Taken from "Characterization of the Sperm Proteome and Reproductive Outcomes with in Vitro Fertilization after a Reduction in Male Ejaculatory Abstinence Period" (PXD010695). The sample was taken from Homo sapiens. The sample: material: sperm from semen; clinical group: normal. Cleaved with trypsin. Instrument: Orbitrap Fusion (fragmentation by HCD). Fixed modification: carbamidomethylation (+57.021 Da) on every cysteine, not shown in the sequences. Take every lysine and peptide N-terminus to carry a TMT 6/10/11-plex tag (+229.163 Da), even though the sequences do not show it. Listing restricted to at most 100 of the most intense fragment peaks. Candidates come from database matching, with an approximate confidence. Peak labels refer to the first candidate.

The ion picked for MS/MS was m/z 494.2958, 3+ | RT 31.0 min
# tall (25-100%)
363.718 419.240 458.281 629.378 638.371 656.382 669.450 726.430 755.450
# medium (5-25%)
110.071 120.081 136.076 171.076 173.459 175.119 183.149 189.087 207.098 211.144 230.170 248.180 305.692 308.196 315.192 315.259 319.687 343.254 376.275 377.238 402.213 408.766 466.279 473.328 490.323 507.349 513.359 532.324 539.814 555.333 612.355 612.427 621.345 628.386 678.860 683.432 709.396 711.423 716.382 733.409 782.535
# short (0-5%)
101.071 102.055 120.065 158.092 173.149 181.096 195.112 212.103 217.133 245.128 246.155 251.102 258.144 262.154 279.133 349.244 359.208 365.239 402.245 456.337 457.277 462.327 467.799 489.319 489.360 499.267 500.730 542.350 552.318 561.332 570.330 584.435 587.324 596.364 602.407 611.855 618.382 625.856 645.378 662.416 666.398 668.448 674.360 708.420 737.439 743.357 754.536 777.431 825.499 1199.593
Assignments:
175.119: y1 +R
419.240: y3 +PF
532.324: y4 +L
629.378: y5 +P
315.192: y5²⁺
726.430: y6 +P
363.718: y6²⁺
825.499: y7 +V
343.254: b1 +L
458.281: b2 +D
555.333: b3 +P
656.382: b4 +T
755.450: b5 +V
158.092: y1-NH3
402.213: y3-NH3
612.355: y5-NH3
638.371: b4-H2O
737.439: b5-H2O
315.259: a1
628.386: a4
183.149: PL-CO internal
195.112: PP internal
211.144: PL internal
217.133: PF-CO internal
245.128: PF internal
308.196: PPL internal
552.318: PPLPF internal
120.081: imm(F)
230.170: tag ion
Proposed peptide: LDPTVPPLPFR (99%)
PTMs: only the fixed ones
Monoisotopic mass: 1479.8652 Da
Bonds covered: 9 of 10
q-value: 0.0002
From protein: Fatty-acid amide hydrolase 1 (FAAH, O00519)
Protein positions: 305-315
Organism: Homo sapiens
Observed mass: 1479.866 Da
Order not fixed by the main ion series: P9-F10